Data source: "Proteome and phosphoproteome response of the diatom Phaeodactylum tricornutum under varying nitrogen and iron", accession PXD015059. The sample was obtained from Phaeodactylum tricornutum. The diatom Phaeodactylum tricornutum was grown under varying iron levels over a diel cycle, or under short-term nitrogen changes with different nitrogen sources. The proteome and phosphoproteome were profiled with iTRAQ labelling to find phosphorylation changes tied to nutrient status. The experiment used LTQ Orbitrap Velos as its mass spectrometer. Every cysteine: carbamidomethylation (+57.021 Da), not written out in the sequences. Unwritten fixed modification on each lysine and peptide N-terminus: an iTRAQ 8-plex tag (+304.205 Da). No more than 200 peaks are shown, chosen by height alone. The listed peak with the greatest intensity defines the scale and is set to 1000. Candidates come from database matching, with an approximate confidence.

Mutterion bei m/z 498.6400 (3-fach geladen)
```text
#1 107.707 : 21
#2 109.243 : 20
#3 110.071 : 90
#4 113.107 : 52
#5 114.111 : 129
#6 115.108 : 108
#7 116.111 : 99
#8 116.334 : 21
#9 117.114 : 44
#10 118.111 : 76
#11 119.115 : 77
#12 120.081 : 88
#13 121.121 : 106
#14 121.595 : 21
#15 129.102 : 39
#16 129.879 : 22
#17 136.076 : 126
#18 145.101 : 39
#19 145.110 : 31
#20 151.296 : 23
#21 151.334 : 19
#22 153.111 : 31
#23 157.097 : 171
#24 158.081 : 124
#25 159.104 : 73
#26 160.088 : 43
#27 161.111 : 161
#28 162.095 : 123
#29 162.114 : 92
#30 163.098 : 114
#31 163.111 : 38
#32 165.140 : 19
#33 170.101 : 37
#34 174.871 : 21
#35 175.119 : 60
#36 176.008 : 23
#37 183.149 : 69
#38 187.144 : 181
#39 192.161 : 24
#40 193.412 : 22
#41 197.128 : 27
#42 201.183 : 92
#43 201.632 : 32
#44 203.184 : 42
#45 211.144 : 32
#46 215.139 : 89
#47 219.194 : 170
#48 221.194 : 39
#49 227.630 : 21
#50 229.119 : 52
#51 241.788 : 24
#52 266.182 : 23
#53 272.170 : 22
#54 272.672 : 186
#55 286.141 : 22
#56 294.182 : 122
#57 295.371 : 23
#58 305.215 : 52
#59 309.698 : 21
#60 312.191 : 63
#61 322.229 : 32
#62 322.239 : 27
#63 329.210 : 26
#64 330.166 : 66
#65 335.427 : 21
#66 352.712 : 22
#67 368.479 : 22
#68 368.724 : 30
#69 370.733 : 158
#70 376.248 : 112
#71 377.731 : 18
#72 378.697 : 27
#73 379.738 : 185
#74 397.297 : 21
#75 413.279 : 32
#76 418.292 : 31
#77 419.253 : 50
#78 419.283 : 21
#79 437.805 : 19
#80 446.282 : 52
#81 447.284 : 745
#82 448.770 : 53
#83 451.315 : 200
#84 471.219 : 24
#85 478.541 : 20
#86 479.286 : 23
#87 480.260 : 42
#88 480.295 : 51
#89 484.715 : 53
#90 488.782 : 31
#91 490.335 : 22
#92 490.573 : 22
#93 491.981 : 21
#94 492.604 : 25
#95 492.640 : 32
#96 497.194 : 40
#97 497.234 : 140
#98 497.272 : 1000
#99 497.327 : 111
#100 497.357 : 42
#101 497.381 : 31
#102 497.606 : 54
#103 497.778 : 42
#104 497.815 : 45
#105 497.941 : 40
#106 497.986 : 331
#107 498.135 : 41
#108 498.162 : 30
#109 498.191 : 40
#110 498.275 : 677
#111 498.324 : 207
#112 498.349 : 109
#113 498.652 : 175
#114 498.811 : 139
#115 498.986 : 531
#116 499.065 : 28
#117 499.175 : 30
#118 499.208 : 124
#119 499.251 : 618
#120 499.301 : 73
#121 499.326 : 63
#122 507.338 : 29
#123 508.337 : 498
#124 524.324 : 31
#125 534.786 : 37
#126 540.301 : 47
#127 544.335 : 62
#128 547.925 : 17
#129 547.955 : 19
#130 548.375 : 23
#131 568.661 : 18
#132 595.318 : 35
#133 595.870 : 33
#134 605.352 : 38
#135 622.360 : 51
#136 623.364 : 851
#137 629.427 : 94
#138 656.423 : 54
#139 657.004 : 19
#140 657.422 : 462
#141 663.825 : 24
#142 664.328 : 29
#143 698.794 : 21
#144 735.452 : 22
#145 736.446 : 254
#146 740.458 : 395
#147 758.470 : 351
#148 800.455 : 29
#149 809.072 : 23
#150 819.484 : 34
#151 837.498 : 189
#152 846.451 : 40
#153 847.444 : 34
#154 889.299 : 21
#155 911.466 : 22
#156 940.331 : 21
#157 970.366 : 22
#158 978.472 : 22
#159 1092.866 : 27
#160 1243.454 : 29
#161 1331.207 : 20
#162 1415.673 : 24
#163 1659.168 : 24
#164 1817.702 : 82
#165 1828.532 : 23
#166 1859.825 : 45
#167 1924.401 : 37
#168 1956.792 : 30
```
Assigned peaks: [(113.107, "reporter"), (114.111, "reporter"), (115.108, "reporter"), (116.111, "reporter"), (117.114, "reporter"), (118.111, "reporter"), (119.115, "reporter"), (121.121, "reporter"), (183.149, "internal PI-CO"), (187.144, "internal IT-CO"), (197.128, "internal IT-H2O"), (211.144, "internal PI"), (215.139, "internal IT"), (229.119, "internal LD"), (286.141, "internal LDG"), (305.215, "intact tag"), (312.191, "y3 2+"), (330.166, "internal TLD"), (368.724, "y4 2+"), (376.248, "b1"), (419.253, "y5 2+"), (419.283, "a2"), (447.284, "b2"), (451.315, "y1"), (490.335, "y2-H2O"), (492.640, "prec-H2O 3+"), (508.337, "y2"), (524.324, "y7 2+"), (540.301, "internal PITLD"), (544.335, "b3"), (605.352, "y3-H2O"), (623.364, "y3"), (629.427, "a4"), (657.422, "b4"), (736.446, "y4"), (740.458, "b5-H2O"), (758.470, "b5"), (819.484, "y5-H2O"), (837.498, "y5")]
Ranked matches: {"AAPITLDGK": "very high, 99%"}
Mods: only the fixed ones; Elemental formula: C53[13C]14H116N16[15N]2O19; Calculated monoisotopic mass: 1492.9075 Da; Precursor error: -6.2 ppm; Matched intensity: 38%; Neutral mass: 1492.898 Da; Residues whose order the peaks leave open: none